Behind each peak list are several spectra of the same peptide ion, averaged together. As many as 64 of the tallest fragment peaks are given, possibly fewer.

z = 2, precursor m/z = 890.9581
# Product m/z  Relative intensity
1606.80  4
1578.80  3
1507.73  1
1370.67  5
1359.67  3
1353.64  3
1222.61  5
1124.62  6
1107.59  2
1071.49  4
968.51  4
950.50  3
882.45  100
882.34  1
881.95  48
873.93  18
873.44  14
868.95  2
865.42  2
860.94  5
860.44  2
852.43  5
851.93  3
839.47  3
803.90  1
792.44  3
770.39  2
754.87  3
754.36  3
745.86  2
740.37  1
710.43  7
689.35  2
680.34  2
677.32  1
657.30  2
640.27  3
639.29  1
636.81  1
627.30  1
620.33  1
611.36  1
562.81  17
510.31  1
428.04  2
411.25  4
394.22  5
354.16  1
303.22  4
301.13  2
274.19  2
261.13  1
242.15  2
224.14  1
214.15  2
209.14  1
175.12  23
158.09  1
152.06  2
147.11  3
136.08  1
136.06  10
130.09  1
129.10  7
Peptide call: QLYHDREEVTVHVR - very strong, 99%
Modifications: none
Calculated mass: 1779.9016 Da
Intensity explained: 76%
Backbone bonds with an ion: 11 of 13
Residues the ladder does not order: Q1-L2, Y3-H4
What each peak is: y1 175.12 | y2 274.19 | y3 411.25 | y4 510.31 | y5 611.36 | y6 710.43 | y7 839.47 | y8 968.51 | y9 1124.62 | y9++ 562.81 | y10++ 620.33 | y12++ 770.39 | b2 242.15 | b5 657.30 | b8 1071.49 | b11 1370.67 | b12 1507.73 | b12++ 754.36 | b13 1606.80 | b13++ 803.90 | y1-NH3 158.09 | y3-NH3 394.22 | y8-H2O 950.50 | y9-NH3 1107.59 | y10-NH3 1222.61 | y11-NH3 1359.67 | y11-NH3++ 680.34 | b2-H2O 224.14 | b5-H2O 639.29 | b5-NH3 640.27 | b10-H2O++ 627.30 | b11-NH3 1353.64 | b11-NH3++ 677.32 | b12-NH3++ 745.86 | a2 214.15 | a13 1578.80 | p-H2O++ 881.95 | p-NH3++ 882.45 | YH internal 301.13 | immonium Y 136.08 | b12++ isotope 754.87

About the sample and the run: The biological material was derived from Escherichia coli. The peptide ions were fragmented by HCD.